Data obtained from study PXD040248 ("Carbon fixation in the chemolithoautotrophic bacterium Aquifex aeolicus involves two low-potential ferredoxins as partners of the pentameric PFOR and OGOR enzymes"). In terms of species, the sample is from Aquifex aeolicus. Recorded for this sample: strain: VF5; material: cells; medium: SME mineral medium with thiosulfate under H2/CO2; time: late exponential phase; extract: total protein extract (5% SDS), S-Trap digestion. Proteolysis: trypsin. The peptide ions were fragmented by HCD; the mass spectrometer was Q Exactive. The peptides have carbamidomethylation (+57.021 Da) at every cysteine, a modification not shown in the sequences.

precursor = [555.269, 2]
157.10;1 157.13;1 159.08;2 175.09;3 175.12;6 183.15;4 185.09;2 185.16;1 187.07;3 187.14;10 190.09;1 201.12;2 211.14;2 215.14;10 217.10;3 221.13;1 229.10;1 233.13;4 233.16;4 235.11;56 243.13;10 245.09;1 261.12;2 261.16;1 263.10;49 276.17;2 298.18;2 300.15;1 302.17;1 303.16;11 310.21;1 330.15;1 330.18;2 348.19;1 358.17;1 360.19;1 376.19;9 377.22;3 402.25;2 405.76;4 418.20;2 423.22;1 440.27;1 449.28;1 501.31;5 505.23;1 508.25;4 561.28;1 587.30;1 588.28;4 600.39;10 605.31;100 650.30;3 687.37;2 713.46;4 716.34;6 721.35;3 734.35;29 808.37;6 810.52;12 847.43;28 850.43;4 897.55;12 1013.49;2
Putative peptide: DFLEPMTTR
Confidence: 99%
Also possible: none
Chemical formula: C48H76N12O16S
Monoisotopic mass: 1108.5223 Da
Share of listed intensity explained: 73%
Backbone bonds with an ion: 6 of 8
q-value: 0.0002
Taxon: Aquifex aeolicus
Measured neutral mass: 1108.523 Da
Specificity: one end was not made by the enzyme
Fragment matches:
y1	175.12
int LE-28	215.14
int PM	229.10
int FL-28	233.16
a2	235.11
int LE	243.13
b2-18	245.09
int FL	261.16
b2	263.10
y2	276.17
y5^2+	303.16
int PMT	330.15
a3	348.19
b3-18	358.17
y3-17	360.19
b3	376.19
b4	505.23
y4	508.25
y5-18	587.30
y5-17	588.28
y5	605.31
y6-18	716.34
y6	734.35
y7	847.43